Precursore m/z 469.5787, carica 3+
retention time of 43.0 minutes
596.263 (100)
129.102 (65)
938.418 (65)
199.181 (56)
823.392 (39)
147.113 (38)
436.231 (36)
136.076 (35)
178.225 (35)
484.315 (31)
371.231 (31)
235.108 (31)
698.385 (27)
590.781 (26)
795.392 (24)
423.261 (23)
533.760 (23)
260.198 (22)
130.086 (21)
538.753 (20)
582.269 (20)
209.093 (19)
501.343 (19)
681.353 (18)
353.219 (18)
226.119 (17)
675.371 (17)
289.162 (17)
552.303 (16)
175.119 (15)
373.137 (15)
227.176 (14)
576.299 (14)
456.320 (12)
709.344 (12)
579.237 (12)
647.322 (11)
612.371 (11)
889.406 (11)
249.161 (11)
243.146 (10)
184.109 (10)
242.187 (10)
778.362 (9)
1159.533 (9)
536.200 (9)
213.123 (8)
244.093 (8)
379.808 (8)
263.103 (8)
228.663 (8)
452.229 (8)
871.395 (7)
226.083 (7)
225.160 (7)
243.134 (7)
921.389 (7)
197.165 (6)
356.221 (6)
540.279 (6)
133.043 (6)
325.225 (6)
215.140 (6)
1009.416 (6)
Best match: LLNKDNIC(+57.02)FNR, very strong
Mass error: +0.5 ppm
Backbone bonds with an ion: 10 of 10
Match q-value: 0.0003
Fragment matches:
| m/z | ion |
|---|---|
| 175.12 | y1 +R |
| 289.16 | y2 +N |
| 436.23 | y3 +F |
| 596.26 | y4 +C(+57.02) |
| 709.34 | y5 +I |
| 823.39 | y6 +N |
| 938.42 | y7 +D |
| 533.76 | y8^2 +K |
| 590.78 | y9^2 +N |
| 647.32 | y10^2 +L |
| 227.18 | b2 +LL |
| 698.39 | b6 |
| 579.24 | y4-NH3 |
| 921.39 | y7-NH3 |
| 582.27 | y9-NH3^2 |
| 681.35 | b6-NH3 |
| 199.18 | a2 |
| 243.15 | NK internal |
| 133.04 | imm. C(cam) |
Another precursor seems to contribute: KLEIQNEEYIK [z=3] - y1 147.11, b2 242.19, y2 260.20, b3 371.23, y3 423.26, b4 484.32, y4 552.30, b5 612.37, y6 795.39

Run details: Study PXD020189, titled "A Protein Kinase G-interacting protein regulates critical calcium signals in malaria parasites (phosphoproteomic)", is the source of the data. This sample is of Plasmodium berghei ANKA origin. Experimental condition: strain: ANKA. enzyme=trypsin. Measurements were performed with Orbitrap Fusion Lumos as the instrument.